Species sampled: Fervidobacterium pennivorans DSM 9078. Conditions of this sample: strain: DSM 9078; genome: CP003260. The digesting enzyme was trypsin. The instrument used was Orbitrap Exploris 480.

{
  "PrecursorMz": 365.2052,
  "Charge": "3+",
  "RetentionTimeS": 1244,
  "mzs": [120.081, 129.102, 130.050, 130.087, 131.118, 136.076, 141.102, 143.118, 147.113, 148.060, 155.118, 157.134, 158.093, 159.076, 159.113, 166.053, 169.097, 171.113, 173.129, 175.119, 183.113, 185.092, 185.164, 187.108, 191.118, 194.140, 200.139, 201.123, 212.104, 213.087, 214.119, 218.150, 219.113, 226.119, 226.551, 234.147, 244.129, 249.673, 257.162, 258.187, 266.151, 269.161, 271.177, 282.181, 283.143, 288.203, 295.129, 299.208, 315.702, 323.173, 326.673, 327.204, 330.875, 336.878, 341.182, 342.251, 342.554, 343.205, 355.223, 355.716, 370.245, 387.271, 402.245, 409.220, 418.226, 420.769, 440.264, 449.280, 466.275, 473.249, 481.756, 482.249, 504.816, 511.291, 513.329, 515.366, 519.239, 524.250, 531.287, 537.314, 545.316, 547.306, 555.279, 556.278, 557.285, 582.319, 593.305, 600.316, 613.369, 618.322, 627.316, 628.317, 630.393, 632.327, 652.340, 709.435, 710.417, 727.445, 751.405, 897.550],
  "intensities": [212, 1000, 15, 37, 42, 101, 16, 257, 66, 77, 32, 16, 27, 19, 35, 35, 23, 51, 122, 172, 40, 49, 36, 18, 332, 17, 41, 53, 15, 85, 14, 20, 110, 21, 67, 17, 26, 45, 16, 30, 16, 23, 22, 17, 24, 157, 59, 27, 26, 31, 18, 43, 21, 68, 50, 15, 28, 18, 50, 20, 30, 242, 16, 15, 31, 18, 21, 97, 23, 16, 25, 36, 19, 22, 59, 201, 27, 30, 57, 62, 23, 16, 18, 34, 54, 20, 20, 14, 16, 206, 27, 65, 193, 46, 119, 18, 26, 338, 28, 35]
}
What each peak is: 129.102 [y1-H2O], 130.087 [y1-NH3], 136.076 [immonium Y], 147.113 [y1], 269.161 [y4^2], 326.673 [y5^2], 466.275 [y3], 481.756 [y8-H2O^2], 482.249 [y8-NH3^2], 537.314 [y4], 547.306 [p^2], 557.285 [b5], 652.340 [y5], 751.405 [y6]
Likeliest peptide: LQTVDAYRK - probable, 90%
Modifications: none
Formula: C48H80N14O15
Calculated monoisotopic mass: 1092.5928 Da
From protein: Arabinose efflux permease family protein (Ferpe_0416, H9UAL3)
Location: 175-183
Taxon: Fervidobacterium pennivorans